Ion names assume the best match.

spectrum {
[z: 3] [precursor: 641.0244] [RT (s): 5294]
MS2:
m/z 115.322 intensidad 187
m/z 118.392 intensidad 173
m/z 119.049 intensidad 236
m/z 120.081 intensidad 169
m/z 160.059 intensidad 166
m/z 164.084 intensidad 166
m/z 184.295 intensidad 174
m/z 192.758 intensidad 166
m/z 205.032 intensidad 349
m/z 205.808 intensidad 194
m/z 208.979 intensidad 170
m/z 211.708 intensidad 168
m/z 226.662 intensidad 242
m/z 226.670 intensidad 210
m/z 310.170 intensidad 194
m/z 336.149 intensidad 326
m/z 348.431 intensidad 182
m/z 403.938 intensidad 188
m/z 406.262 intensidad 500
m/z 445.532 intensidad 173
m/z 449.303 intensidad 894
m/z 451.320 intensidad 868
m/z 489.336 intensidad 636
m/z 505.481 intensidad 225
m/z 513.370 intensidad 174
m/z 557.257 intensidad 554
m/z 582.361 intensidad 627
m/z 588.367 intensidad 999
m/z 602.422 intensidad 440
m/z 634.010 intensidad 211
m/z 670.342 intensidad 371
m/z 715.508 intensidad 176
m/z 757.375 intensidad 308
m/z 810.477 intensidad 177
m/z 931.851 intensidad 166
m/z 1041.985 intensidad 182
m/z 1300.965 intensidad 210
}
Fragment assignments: {"y1+": 451.320, "y2+": 582.361, "y4+": 810.477, "b1+": 406.262, "b2+": 557.257, "b3+": 670.342, "b4+": 757.375}
Top candidate: [TMTpro]-TC[Trioxidation]LSQLLDIMK[TMTpro]
Estimated confidence: high
Error: -2.3 ppm
Matched intensity: 29%
Bonds covered: 7 of 10
Protein: Cyclin-H (CCNH, P51946)
Position in protein: 243-253
Taxon: Homo sapiens
Neutral mass: 1920.051 Da
Stretches of unproven order: Q5-L7, D8-I9

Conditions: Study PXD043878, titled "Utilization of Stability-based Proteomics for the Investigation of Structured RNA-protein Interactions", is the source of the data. In terms of species, the sample is from Homo sapiens. The sample: strain: LNCaP; material: nuclear lysate. Enzymatic digestion was performed using trypsin. Mass spectrometer: Orbitrap Exploris 480. Fragmentation method: HCD.